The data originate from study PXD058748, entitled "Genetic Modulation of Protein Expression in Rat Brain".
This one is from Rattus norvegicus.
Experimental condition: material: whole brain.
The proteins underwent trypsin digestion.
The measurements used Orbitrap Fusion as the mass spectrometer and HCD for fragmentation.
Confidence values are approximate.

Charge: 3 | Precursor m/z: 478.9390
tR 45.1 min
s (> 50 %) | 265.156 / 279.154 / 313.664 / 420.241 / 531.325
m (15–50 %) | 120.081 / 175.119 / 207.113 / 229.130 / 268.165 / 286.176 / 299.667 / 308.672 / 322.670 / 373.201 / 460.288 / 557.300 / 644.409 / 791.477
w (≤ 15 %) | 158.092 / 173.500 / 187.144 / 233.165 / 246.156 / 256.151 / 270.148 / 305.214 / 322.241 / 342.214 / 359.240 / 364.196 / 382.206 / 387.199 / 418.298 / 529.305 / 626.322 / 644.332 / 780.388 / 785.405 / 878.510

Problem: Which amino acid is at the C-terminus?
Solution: Arginine [R].

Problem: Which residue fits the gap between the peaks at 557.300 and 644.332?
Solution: Between the peaks lies a gap of 87.032, matching serine (S), for which the residue mass is 87.032.

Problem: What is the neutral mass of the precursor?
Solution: It comes to 1433.795 Da, via (m/z − 1.00728) × 3.

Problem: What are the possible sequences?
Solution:
  (tmtpro)-DHSFIATIAR | 99%

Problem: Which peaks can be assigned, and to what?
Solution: 175.119 (y1 +R), 246.156 (y2 +A), 359.240 (y3 +I), 460.288 (y4 +T), 531.325 (y5 +A), 644.409 (y6 +I), 791.477 (y7 +F), 878.510 (y8 +S), 420.241 (b1 +(tmtpro)-D), 557.300 (b2 +H), 279.154 (b2++), 644.332 (b3 +S), 322.670 (b3++), 158.092 (y1-NH3), 229.130 (y2-NH3), 342.214 (y3-NH3), 270.148 (b2-H2O++), 626.322 (b3-H2O), 313.664 (b3-H2O++), 387.199 (b4-H2O++), 529.305 (a2), 268.165 (internal IAT-H2O), 286.176 (internal IAT), 120.081 (immonium F), 305.214 (whole tag)

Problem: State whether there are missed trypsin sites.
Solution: Zero missed sites.

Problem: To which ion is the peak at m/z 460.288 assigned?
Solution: At m/z 460.288 the ion is y4, which denotes the last 4 residues (TIAR), charge 1+.

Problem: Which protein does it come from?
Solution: Leucine-rich repeat transmembrane neuronal protein 4 (Lrrtm4, B4F7C5), residues 568 to 577.

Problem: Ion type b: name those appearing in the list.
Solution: b1, b2 and b3.